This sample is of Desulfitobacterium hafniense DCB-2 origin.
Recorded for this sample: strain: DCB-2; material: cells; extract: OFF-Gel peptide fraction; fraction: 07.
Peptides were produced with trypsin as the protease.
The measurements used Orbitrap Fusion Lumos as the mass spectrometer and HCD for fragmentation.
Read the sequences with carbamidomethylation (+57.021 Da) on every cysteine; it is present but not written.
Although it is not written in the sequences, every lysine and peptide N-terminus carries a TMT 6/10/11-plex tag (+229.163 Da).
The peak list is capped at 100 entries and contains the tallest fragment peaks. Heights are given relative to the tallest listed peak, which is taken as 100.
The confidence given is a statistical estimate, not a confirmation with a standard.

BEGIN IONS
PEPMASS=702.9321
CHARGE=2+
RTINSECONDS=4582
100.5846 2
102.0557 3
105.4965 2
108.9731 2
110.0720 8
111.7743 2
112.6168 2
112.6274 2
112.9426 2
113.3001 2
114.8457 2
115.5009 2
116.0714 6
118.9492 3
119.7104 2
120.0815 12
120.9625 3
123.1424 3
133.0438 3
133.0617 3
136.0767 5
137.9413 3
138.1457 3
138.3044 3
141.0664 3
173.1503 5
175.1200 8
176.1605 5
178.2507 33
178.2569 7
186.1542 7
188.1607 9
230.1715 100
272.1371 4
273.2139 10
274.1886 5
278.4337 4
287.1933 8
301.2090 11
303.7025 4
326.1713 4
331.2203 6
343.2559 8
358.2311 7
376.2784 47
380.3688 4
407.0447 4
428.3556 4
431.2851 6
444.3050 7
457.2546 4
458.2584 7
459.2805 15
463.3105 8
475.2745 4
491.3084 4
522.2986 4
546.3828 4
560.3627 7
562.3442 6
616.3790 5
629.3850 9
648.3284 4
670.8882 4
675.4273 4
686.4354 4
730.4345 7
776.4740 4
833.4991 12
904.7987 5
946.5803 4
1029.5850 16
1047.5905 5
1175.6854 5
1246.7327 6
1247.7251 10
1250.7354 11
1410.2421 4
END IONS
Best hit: AGTIGTIADK
Est. probability: 99%
Modified residues: only the fixed ones; Molecular formula: C56[13C]8H111N13[15N]2O19; Explained intensity: 45%; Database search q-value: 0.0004; Protein match: DNA polymerase III PolC-type (polC, B8FYI4); Position in protein: 997-1006; Organism: Desulfitobacterium hafniense; Order not shown by the fragments: none
Peak identities:
y1 376.2784
y2 491.3084
y3 562.3442
y4 675.4273
y5 776.4740
y6 833.4991
y7 946.5803
b1 301.2090
b2 358.2311
b3 459.2805
b5 629.3850
b6 730.4345
b9 1029.5850
a1 273.2139
a3 431.2851
cleaved tag 230.1715